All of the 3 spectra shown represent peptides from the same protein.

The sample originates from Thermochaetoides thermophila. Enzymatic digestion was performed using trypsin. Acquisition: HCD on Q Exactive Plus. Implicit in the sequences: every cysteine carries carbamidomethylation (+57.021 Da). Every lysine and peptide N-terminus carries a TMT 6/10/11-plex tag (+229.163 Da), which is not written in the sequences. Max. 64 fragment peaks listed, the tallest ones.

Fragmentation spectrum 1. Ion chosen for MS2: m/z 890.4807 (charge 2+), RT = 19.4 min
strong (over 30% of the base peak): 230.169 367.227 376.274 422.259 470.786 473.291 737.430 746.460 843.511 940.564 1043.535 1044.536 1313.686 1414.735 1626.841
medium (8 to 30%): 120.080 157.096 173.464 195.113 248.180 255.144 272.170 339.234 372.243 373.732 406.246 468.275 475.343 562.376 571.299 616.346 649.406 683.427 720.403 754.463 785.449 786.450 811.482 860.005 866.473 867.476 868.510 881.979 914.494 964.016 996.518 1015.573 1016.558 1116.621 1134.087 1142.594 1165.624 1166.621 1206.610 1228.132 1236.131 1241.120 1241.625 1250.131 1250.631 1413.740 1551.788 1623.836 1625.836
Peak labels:
y2	272.17
y7	737.43
y8	866.47
y11	1165.62
y13	1413.74
b1	367.23
b2	468.28
b5	785.45
b6	914.49
b7	1043.54
y2-NH3	255.14
y7-NH3	720.40
a1	339.23
precursor-NH3 2+	881.98
imm(F)	120.08
cleaved tag	230.17
b7 iso1	1044.54
Peptide call: HTFGLEEPPAISPR
Confidence: very high
Could also be: -

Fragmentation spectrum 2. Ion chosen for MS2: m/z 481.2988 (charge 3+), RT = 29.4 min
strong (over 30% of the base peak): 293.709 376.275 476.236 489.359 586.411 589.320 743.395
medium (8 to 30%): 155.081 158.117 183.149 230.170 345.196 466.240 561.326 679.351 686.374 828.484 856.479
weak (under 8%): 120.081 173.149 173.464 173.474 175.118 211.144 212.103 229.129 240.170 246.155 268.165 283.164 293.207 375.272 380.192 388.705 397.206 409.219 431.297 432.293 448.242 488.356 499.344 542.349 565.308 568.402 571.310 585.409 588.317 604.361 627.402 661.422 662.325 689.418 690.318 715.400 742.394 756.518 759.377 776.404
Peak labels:
y1	376.28
y2	489.36
y3	586.41
y3 2+	293.71
y5	756.52
b1	345.20
b2	476.24
b3	589.32
b4	686.37
b5	743.40
b6	856.48
y3-H2O	568.40
b3-H2O	571.31
a2	448.24
a3	561.33
a5	715.40
a6	828.48
internal-PG	155.08
internal-LP-CO	183.15
internal-LP	211.14
internal-LPG	268.17
cleaved tag	230.17
Peptide call: DMLPGLPIK
Confidence: very high
Could also be: -

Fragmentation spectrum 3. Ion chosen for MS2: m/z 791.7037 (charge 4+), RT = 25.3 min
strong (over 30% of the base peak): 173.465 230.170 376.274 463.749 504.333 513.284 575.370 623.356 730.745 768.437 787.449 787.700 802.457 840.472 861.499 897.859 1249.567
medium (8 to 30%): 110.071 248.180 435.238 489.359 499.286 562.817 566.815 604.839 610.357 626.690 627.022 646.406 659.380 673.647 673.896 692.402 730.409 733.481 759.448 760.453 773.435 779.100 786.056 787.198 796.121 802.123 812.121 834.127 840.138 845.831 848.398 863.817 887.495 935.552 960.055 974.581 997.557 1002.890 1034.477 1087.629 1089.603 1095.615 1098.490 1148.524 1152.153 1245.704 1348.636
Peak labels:
y1	376.27
y2	504.33
y3	575.37
y4	646.41
y5	760.45
y6	861.50
y7	974.58
y8	1089.60
y13 2+	960.06
b6 2+	566.82
b7	1245.70
b7 2+	623.36
b10 3+	610.36
b11 3+	659.38
b12 3+	692.40
b13 2+	1095.62
b13 3+	730.75
b14 2+	1152.15
b14 3+	768.44
b15 3+	802.12
b16 3+	840.14
b17 3+	863.82
b18 3+	887.50
precursor-H2O 4+	787.20
precursor-NH3 4+	787.45
cleaved tag	230.17
precursor-NH3 4+ iso1	787.70
b15 3+ iso1	802.46
b16 3+ iso1	840.47
Peptide call: KAEESELPKEFVDITNAAQK
Confidence: very high
Could also be: -

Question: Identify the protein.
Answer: ATP-dependent RNA helicase (CTHT_0033080, G0S5I5, Chaetomium thermophilum).

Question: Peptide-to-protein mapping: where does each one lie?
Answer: DMLPGLPIK (471-479), KAEESELPKEFVDITNAAQK (493-512), HTFGLEEPPAISPR (548-561).

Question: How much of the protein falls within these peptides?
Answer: 7% of the protein: 43 of 632 residues.